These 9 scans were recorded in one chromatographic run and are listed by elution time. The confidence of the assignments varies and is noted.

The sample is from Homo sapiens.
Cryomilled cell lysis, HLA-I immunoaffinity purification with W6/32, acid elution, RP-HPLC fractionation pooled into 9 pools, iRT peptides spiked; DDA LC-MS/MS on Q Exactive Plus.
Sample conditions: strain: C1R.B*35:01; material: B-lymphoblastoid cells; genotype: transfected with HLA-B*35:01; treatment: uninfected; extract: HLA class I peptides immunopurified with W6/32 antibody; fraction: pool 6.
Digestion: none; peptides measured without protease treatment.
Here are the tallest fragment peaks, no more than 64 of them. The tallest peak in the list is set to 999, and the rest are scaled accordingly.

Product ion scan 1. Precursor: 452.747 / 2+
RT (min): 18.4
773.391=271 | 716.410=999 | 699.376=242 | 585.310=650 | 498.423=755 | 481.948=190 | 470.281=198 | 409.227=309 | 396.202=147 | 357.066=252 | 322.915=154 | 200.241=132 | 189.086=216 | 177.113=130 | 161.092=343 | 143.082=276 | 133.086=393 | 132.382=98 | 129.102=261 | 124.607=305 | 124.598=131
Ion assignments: -
Rank 1: no confident match
Observed mass: 903.479 Da

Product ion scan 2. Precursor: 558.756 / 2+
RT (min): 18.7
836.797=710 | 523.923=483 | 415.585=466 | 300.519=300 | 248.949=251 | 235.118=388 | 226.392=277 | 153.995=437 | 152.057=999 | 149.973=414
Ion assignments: -
Rank 1: unassigned
Observed mass: 1115.497 Da

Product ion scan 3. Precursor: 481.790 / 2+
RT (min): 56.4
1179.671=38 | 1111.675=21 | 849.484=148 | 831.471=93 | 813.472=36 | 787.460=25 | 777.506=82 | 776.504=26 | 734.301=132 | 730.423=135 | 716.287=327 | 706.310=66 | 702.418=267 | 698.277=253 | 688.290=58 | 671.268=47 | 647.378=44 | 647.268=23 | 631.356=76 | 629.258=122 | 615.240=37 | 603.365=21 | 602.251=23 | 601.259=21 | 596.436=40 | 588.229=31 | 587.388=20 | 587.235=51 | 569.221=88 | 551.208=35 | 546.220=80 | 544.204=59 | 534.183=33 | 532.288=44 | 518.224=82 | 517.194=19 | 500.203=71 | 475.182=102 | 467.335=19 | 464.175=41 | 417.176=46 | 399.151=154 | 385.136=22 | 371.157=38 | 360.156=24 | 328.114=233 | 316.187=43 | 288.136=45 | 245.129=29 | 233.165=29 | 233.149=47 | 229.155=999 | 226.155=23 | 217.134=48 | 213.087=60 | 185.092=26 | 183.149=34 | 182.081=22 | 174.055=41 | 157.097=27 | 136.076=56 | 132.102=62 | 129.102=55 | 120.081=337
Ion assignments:
120.081: Imm-F
132.102: y1
233.149: y2
233.165: a2
532.288: b4
587.388: y5
603.365: a5
631.356: b5
702.418: y6
730.423: b6
831.471: b7
849.484: y7
Rank 1: LFDRVVTL - high, 99%
Mods: none
Protein: E3 ubiquitin-protein ligase RNF123 (RNF123, Q5XPI4)
Observed mass: 961.565 Da
Looks chimeric with: FPDDATSPL, 2+, precursor 481.73. Ions: y2 229.155, b2 245.129, y3 316.187, b3 360.156, b4 475.182, b5 546.220, b6 647.268, b7 734.301

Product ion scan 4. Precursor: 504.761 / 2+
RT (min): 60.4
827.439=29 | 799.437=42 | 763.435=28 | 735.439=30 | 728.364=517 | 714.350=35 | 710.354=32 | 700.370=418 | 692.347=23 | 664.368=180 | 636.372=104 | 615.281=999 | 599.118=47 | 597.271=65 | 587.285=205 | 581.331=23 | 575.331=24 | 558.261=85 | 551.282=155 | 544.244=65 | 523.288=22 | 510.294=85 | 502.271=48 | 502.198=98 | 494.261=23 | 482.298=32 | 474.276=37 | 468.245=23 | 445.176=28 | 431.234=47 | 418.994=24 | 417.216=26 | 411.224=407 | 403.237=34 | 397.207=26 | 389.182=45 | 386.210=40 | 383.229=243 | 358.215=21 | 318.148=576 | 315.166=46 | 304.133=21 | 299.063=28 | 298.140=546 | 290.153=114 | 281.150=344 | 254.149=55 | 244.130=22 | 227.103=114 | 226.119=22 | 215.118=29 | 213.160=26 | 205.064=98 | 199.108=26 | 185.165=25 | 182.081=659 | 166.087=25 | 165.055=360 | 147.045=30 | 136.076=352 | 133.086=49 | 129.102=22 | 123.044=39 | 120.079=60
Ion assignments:
136.076: Imm-Y
182.081: y1
185.165: internal-IV-CO
199.108: internal-PE-CO
205.064: b2
213.160: internal-IV
227.103: internal-PE
254.149: b3-CH4SO
281.150: y2
290.153: a3
298.140: internal-PEA
318.148: b3
397.207: internal-GIPE
411.224: internal-IPEA
510.294: internal-PEAIV
544.244: b5
551.282: b6-CH4SO
587.285: a6
597.271: b6-H2O
615.281: b6
664.368: b7-CH4SO
700.370: a7
710.354: b7-H2O
728.364: b7
763.435: b8-CH4SO
799.437: a8
827.439: b8
Rank 1: M[+15.9949]GIPEAIVY - fairly high, 95%
Mods: oxidation on M1
Protein: Actin-related protein 6 (ACTR6, Q9GZN1)
Observed mass: 1007.507 Da

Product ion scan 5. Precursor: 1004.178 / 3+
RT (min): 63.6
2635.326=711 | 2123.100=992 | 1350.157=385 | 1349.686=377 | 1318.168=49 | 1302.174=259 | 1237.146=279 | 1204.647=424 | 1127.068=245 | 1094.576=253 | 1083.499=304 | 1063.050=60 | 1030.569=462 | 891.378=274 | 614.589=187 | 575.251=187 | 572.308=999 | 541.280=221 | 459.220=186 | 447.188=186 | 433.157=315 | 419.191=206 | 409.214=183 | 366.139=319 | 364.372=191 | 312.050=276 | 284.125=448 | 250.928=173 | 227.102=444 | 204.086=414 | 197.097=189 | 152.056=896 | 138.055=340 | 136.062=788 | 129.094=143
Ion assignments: -
Rank 1: unknown
Observed mass: 3009.512 Da

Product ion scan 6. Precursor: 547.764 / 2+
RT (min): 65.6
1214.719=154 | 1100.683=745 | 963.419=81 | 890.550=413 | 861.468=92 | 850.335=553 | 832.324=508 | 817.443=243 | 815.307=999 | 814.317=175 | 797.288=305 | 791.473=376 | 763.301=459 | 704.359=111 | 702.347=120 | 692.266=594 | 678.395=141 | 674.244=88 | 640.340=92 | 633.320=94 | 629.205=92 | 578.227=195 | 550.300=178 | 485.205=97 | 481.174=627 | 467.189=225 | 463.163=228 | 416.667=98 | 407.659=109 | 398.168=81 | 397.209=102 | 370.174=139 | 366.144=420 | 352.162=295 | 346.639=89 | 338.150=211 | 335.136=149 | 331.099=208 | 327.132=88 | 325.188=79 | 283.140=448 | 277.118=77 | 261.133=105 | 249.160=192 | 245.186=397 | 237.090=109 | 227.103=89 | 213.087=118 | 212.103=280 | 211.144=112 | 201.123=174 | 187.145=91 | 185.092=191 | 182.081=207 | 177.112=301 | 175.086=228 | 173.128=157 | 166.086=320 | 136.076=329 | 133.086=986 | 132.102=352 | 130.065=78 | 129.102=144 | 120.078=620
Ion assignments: -
Rank 1: unassigned
Observed mass: 1093.513 Da

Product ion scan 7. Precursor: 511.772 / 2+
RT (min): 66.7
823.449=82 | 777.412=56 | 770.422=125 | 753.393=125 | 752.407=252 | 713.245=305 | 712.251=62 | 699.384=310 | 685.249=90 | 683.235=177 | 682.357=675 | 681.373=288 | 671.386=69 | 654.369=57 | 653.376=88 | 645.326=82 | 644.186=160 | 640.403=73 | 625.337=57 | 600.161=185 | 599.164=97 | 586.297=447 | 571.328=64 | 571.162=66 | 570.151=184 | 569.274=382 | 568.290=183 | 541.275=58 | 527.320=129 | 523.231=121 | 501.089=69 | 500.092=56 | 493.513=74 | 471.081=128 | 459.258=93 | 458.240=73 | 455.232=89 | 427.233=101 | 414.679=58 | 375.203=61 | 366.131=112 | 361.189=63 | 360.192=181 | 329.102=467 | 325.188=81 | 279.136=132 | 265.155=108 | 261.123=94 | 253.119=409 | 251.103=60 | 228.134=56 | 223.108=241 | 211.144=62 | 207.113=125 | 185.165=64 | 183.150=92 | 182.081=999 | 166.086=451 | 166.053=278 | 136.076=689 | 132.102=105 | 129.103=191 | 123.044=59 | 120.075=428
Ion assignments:
136.076: Imm-Y
182.081: y1
228.134: internal-NL
253.119: y2
325.188: b3
361.189: internal-VFN
375.203: internal-FNL
455.232: b4-NH3
458.240: internal-PVFN
568.290: b5-H2O
569.274: b5-NH3
571.328: internal-PVFNL
586.297: b5
671.386: a6
681.373: b6-H2O
682.357: b6-NH3
699.384: b6
752.407: b7-H2O
753.393: b7-NH3
770.422: b7
823.449: b8-H2O
Rank 1: QPVFNLAAY - fairly high, 95%
Mods: none
Protein: Actin-related protein 5 (ACTR5, Q9H9F9)
Observed mass: 1021.529 Da

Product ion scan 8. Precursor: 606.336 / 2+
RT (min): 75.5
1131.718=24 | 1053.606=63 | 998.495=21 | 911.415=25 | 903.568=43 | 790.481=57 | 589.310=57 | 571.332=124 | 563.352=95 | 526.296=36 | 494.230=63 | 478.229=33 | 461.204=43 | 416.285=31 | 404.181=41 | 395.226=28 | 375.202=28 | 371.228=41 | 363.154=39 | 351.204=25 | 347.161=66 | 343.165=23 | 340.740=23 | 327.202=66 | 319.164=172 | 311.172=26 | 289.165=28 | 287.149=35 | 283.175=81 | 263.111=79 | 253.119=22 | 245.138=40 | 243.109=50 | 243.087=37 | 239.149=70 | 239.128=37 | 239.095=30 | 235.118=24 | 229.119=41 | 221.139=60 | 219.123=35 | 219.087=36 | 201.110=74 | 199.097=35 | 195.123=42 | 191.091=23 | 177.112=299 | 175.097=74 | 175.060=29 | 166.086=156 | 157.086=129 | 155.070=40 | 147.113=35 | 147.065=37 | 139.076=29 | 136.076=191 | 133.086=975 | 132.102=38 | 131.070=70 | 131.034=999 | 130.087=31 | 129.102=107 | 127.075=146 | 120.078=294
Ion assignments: -
Rank 1: no reliable match
Observed mass: 1210.657 Da

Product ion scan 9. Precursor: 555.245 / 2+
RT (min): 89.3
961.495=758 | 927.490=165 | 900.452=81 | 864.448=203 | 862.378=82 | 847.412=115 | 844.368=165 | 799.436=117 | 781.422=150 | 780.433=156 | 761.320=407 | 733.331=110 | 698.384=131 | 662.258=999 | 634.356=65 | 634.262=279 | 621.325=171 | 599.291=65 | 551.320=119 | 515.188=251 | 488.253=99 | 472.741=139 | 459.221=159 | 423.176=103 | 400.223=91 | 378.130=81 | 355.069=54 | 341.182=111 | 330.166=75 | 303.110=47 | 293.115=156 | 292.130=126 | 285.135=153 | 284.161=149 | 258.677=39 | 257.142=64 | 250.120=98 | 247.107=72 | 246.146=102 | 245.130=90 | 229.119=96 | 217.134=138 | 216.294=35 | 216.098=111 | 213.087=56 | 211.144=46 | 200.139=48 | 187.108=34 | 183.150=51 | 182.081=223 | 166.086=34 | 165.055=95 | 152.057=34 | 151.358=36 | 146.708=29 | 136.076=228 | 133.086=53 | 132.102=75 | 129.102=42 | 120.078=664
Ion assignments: -
Rank 1: no reliable match
Observed mass: 1108.475 Da
Some peaks fit a peptide that may have been co-isolated: FPDKPITQY, 2+, precursor 554.79. Ions: y1 182.081, b2 245.130, b4 488.253, y5 621.325, b6 698.384, b7 799.436, y7 864.448, b8 927.490, y8 961.495